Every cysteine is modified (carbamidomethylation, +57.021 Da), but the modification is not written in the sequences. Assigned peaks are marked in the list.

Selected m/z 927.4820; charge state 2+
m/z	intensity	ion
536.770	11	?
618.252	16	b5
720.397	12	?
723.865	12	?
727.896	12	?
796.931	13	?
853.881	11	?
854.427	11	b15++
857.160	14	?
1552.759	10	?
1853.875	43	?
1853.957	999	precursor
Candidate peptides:
* YTHDTIRPLSFYGGVK - 60%
Neutral mass: 1852.949 Da

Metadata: Derived from Flavobacterium johnsoniae. The sample: medium: CYE medium. Digestion: trypsin. The instrument was timsTOF Pro.